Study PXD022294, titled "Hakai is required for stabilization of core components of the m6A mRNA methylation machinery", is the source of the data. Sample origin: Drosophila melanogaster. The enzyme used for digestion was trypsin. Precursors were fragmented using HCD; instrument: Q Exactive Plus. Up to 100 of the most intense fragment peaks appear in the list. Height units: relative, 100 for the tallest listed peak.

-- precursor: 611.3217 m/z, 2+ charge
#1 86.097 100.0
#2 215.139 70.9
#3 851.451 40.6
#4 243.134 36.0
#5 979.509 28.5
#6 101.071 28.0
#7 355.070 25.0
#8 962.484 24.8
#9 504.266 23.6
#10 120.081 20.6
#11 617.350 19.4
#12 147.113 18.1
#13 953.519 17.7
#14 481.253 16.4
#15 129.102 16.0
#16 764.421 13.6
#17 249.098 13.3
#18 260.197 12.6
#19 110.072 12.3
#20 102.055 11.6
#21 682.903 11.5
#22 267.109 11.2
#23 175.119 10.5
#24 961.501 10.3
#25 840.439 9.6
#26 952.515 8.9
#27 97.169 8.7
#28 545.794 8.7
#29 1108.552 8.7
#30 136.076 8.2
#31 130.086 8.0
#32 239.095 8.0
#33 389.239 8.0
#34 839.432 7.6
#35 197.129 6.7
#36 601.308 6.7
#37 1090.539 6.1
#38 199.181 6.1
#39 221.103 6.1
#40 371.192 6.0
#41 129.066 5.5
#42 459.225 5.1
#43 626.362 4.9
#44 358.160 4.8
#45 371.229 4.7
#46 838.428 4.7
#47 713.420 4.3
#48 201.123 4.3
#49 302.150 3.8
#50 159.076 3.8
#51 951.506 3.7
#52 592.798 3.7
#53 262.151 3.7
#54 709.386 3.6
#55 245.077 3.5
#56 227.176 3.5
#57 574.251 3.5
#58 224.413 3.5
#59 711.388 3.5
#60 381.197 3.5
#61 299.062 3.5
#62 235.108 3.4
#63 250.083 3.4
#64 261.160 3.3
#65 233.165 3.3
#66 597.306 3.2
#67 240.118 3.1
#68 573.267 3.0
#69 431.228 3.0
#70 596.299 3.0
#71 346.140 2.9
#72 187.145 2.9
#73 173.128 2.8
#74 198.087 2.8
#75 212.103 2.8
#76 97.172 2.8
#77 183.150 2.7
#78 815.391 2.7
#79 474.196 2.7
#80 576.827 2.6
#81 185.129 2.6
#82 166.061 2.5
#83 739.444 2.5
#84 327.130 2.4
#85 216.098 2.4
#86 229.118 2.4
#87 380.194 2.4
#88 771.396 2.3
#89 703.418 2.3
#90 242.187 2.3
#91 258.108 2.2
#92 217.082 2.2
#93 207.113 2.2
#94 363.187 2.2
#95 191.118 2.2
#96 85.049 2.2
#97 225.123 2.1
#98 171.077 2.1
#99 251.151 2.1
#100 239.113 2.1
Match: LEQSFIDELK
Estimated probability: 0.99
Elemental formula: C55H88N12O19 | Precursor error: -0.0 ppm | Intensity explained: 64% | Bond coverage: 9 of 9 | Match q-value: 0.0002 | Source protein: Methionine--tRNA ligase, cytoplasmic (MetRS, A1ZBE9) | Protein positions: 797-806
Fragment assignments: {"147.113": "y1", "260.197": "y2", "389.239": "y3", "504.266": "y4", "617.350": "y5", "764.421": "y6", "851.451": "y7", "979.509": "y8", "1108.552": "y9", "243.134": "b2", "371.192": "b3", "129.102": "y1-18", "130.086": "y1-17", "242.187": "y2-18", "371.229": "y3-18", "961.501": "y8-18", "962.484": "y8-17", "481.253": "y8-18(2+)", "1090.539": "y9-18", "225.123": "b2-18", "815.391": "b7-18", "215.139": "a2", "198.087": "int. QS-18", "201.123": "int. ID-28", "207.113": "int. SF-28", "216.098": "int. QS", "217.082": "int. DE-28", "229.118": "int. ID", "233.165": "int. FI-28", "235.108": "int. SF", "245.077": "int. DE", "258.108": "int. EQ", "261.160": "int. FI", "358.160": "int. IDE", "86.097": "imm(L/I)", "101.071": "imm(Q)", "102.055": "imm(E)", "120.081": "imm(F)"}